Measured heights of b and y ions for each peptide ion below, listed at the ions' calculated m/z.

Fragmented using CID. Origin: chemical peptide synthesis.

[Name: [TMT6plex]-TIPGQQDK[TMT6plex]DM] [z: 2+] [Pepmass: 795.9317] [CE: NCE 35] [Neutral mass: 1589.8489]
        mz      Abund Annotation
--------------------------------
  1260.646         87         y9
  1147.562        999         y8
  1050.509         87         y7
   969.520        304         b7
   737.370         87         y4
   726.435         87         b5
   721.406        956       b9++
   663.893        217       b8++
   622.343        391         y3
   574.284         87       y8++
   444.302        391         b2
   331.218        217         b1

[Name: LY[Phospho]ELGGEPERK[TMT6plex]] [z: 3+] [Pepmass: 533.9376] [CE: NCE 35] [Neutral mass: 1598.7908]
        mz      Abund Annotation
--------------------------------
   842.333         20         b7
   758.472         10         y4
   743.861        350      y10++
   713.291         20         b6
   661.419         10         y3
   656.269         20         b5
   622.346        330       y9++
   612.768         20      b10++
   599.248         90         b4
   557.825        200       y8++
   501.283        999       y7++
   486.164        280         b3
   472.772        100       y6++
   444.261         30       y5++
   379.740        280       y4++
   376.276         90         y1
   357.121        210         b2
   331.213         10       y3++
   266.692         20       y2++

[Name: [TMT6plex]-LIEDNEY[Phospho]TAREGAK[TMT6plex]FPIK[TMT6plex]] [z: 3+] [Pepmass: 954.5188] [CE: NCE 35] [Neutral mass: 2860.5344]
        mz      Abund Annotation
--------------------------------
  1771.810         20        b13
  1643.752         20        b11
  1574.978         10        y10
  1514.709         50        b10
  1503.941         20         y9
  1358.608        100         b9
  1347.840        120         y8
  1287.571         70         b8
  1260.151        210      y17++
  1243.640         80      b17++
  1218.797        200         y7
  1203.609        230      y16++
  1186.523        110         b7
  1161.776         80         y6
  1138.572        569      b15++
  1090.739        330         y5
  1081.574        999      y14++
  1065.038        170      b14++
  1024.553        190      y13++
   960.031         20      y12++
   943.493        480         b6
   850.890        210      b12++
   838.517        140      y11++
   822.379        240      b11++
   814.451        180         b5
   787.993        210      y10++
   757.858        210      b10++
   752.474        130       y9++
   733.481        300         y4
   700.408        849         b4
   674.424        150       y8++
   609.902        180       y7++
   586.413        410         y3
   585.381        220         b3
   581.392         30       y6++
   545.873         60       y5++
   489.360         70         y2
   456.338        180         b2
   376.276        480         y1
   343.254        230         b1